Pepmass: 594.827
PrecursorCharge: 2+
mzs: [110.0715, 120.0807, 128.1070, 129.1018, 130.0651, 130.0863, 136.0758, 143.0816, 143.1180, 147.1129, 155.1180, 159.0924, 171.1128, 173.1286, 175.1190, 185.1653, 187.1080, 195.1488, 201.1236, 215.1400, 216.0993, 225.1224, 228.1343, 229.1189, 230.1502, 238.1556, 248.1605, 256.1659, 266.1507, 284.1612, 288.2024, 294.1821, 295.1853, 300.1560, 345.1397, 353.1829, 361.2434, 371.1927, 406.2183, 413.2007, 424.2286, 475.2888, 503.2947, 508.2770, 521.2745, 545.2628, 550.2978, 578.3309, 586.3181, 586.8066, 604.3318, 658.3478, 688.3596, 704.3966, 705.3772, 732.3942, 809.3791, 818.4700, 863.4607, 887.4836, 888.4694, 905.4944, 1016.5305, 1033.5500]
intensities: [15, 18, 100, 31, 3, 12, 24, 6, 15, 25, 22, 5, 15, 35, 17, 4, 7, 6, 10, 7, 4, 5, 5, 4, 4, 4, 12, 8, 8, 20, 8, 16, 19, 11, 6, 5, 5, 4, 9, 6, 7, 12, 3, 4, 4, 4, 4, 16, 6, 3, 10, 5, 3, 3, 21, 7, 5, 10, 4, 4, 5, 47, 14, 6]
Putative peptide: (ac)-LQSLTENLTK
Conf.: medium, 80%
Other possibilities: other [very low, 20%]
Neutral mass: 1187.639 Da
Interpreted peaks: a1 128.1070 | y1-H2O 129.1018 | y1-NH3 130.0863 | y1 147.1129 | int(SL-CO) 173.1286 | int(SL) 201.1236 | int(LT) 215.1400 | int(QS) 216.0993 | int(NL) 228.1343 | y2-H2O 230.1502 | y2 248.1605 | a2 256.1659 | b2-H2O 266.1507 | b2 284.1612 | int(TEN) 345.1397 | b3-H2O 353.1829 | y3 361.2434 | b3 371.1927 | y4 475.2888 | y9-H2O^2 508.2770 | parent-NH3^2 586.3181 | y5 604.3318 | y6-NH3 688.3596 | y6 705.3772 | y7 818.4700 | y8-H2O 887.4836 | y8-NH3 888.4694 | y8 905.4944 | y9-NH3 1016.5305 | y9 1033.5500

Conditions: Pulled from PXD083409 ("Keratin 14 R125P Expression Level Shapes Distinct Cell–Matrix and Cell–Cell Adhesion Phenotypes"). The sample derives from Homo sapiens. Recorded for this sample: material: integrin adhesion complexes from keratinocytes; time: 72 h culture; extract: DTBP-crosslinked integrin adhesion complex isolation, in-gel trypsin digestion. enzyme=trypsin. Instrument for these spectra: Q Exactive HF.